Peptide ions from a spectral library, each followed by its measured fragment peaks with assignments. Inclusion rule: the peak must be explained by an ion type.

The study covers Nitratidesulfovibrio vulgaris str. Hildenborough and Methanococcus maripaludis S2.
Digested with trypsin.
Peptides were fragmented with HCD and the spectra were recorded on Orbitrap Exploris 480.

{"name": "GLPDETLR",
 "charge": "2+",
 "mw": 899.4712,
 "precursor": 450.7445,
 "mz": [143.118, 171.114, 175.119, 288.205, 344.184, 356.685, 365.691, 389.255, 518.295, 633.323, 730.376],
 "intensity": [47, 11, 18, 4, 25, 5, 100, 7, 34, 63, 67],
 "ion": ["a2", "b2", "y1", "y2", "internal ETL", "y6-H2O^2+", "y6^2+", "y3", "y4", "y5", "y6"]}
Conf.: very strong, 99%

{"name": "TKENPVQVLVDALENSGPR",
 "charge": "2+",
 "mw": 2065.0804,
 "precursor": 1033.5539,
 "mz": [230.151, 325.188, 329.192, 341.182, 359.194, 456.209, 473.236, 530.269, 659.313, 669.358, 772.396, 780.396, 797.422, 843.435, 896.487, 958.461, 1009.569, 1025.036, 1057.530, 1108.636, 1170.614, 1223.663, 1269.681, 1380.707, 1397.741, 1593.864, 1707.913],
 "intensity": [18, 9, 12, 8, 14, 16, 38, 16, 11, 24, 11, 8, 27, 45, 37, 55, 19, 42, 58, 15, 100, 18, 56, 8, 54, 65, 12],
 "ion": ["b2", "internal PVQ", "y3", "b3-H2O", "b3", "b4-NH3", "b4", "y5", "y6", "b6", "y7", "b7-NH3", "b7", "y8", "b8", "y9", "b9", "prec-NH3^2+", "y10", "b10", "y11", "b11", "y12", "y13-NH3", "y13", "y15", "y16"]}
Conf.: very strong, 99%

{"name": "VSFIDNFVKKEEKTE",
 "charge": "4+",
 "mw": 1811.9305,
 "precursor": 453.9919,
 "mz": [120.081, 159.113, 187.108, 231.099, 249.109, 343.163, 377.149, 495.776, 542.955, 569.311, 626.334, 674.838, 675.340, 683.848, 731.883, 740.390, 763.384, 891.474, 990.540],
 "intensity": [94, 23, 16, 14, 18, 8, 9, 11, 10, 12, 31, 13, 23, 99, 16, 100, 15, 19, 14],
 "ion": ["imm(F)", "a2", "b2", "y2-H2O", "y2", "internal IDN", "internal DNF", "y8^2+", "y13^3+", "y9^2+", "y10^2+", "y11-H2O^2+", "y11-NH3^2+", "y11^2+", "y12-NH3^2+", "y12^2+", "y6", "y7", "y8"]}
Conf.: very strong, 99%